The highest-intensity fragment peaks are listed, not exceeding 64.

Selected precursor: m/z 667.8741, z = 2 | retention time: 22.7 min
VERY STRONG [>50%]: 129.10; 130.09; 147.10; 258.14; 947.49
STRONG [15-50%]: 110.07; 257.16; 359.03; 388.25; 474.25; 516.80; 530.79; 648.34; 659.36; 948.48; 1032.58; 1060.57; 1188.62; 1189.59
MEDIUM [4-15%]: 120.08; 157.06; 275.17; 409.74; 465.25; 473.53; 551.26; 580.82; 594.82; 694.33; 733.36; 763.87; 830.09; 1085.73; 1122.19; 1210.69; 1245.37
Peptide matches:
* KADRFISELQK, probability 90%
Modified residues: none
Mass error: -1.3 ppm
Backbone bonds with an ion: 4 of 10
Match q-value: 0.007
Species: Pyrococcus furiosus
Measured neutral mass: 1333.734 Da
Stretches of unproven order: K1-S7
Marked peaks: 258.14 is y2-NH3, 947.49 is b8, 130.09 is y1-NH3, 1060.57 is b9, 257.16 is y2-H2O, 659.36 is precursor-NH3++, 474.25 is b8++, 530.79 is b9++, 1188.62 is b10, 1032.58 is a9, 388.25 is y3, 594.82 is b10++, 465.25 is b8-H2O++, 120.08 is immonium F, 409.74 is b7++, 275.17 is y2

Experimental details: The biological material was derived from Pyrococcus furiosus. Structure-function study of archaeal RNA polymerase and Spt4/5 in Pyrococcus furiosus. Affinity purification-mass spectrometry compared His-tagged RNA polymerase (rpoD-tagged strain) pulldowns with a His-tag-only control strain to identify interacting proteins, four replicates each. Recorded for this sample: material: His-tag affinity eluate from cell lysate; genotype: His-tagged rpoD (RNA polymerase subunit D); treatment: pulldown bait: His-tagged RNA polymerase; time: 12 hours growth; medium: half-strength SME with yeast extract, peptone, pyruvate; setting: 95 °C, anaerobic. Digestion: trypsin. Data acquired on Q Exactive HF.